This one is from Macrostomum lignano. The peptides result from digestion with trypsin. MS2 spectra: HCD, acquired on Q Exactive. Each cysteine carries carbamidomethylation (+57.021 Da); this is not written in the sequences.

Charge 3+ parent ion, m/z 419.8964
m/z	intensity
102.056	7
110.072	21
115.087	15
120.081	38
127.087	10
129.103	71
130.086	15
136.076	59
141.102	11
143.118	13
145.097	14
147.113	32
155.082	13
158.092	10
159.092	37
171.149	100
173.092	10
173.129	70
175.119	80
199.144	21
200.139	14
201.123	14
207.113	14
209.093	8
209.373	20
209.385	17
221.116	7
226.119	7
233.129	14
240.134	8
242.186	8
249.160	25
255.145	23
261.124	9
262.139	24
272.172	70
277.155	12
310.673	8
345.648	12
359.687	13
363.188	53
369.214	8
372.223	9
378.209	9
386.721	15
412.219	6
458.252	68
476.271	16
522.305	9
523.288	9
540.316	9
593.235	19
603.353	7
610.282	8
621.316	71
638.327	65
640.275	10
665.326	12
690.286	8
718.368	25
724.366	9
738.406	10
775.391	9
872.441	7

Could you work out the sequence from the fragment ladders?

The precursor is at m/z 419.8964, its charge is 3+, and its neutral mass is 1256.667 Da.

From a start of water plus a proton (19.018), the y ions read from the C-terminal end:
y1 175.119: +156.101 = R
y2 272.172: +97.053 = P
y3 458.252: +186.080 = W
y4 621.316: +163.064 = Y
y5 718.368: +97.052 = P
y6 775.391: +57.023 = G
y7 872.441: +97.050 = P
MH+ minus the last y ion: 385.23 = residues left unassigned

These singly charged ions give only part of the sequence: [gap 385.23]PGPYWPR.

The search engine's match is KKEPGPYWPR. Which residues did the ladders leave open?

385.23: KKE, 385.233 by calculation
Calculated mass 1256.667 Da; observed 1256.667 Da.

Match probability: 0.99
Peak annotations: 175.119 (y1), 621.316 (y4), 129.103 (b2++), 272.172 (y2), 458.252 (y3), 136.076 (immonium Y), 159.092 (immonium W), 718.368 (y5), 255.145 (y2-NH3), 233.129 (int PY-CO), 155.082 (int PG), 359.687 (y5++), 158.092 (y1-NH3), 127.087 (int PG-CO), 523.288 (b5-NH3), 775.391 (y6), 261.124 (int PY), 540.316 (b5), 522.305 (b5-H2O), 369.214 (b3-NH3), 310.673 (b6-NH3++), 102.056 (immonium E), 872.441 (y7), 221.116 (y3-NH3++), 412.219 (int KEPG)